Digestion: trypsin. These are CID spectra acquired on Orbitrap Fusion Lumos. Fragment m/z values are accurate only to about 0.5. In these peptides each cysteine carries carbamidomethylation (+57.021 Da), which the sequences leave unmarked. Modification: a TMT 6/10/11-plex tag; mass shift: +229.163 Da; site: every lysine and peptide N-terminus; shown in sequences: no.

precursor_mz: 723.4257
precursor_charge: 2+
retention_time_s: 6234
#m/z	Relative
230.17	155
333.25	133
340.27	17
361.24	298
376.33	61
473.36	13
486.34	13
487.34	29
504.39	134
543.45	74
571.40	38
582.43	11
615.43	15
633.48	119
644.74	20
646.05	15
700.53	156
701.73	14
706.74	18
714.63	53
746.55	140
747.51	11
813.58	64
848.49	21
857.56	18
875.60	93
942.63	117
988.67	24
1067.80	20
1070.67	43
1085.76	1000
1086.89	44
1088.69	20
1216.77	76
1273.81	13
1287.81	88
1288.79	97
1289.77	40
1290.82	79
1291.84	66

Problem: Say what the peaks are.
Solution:
ion	m/z
y_1 +K	376.33
y_2 +Q	504.39
y_3 +E	633.48
y_4 +I	746.55
y_5 +E	875.60
y_6 +I	988.67
y_7 +P	1085.76
b_1 +M	361.24
b_3 +PI	571.40
b_4 +E	700.53
b_5 +I	813.58
b_6 +E	942.63
b_7 +Q	1070.67
y_2-NH3	487.34
y_3-H2O	615.43
y_5-H2O	857.56
a_1	333.25
prec-H2O++	714.63
b_4 isotope	701.73
y_4 isotope	747.51
y_7 isotope	1086.89

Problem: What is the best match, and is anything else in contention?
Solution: MPIEIEQK, 0.99

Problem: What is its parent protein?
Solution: RNA polymerase II-associated protein 3 (RPAP3, Q9H6T3), residues 526 to 533.

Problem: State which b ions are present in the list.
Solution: b1, b3, b4, b5, b6 and b7.

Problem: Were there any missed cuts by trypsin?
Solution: There are none.

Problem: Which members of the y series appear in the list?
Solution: y1, y2, y3, y4, y5, y6 and y7.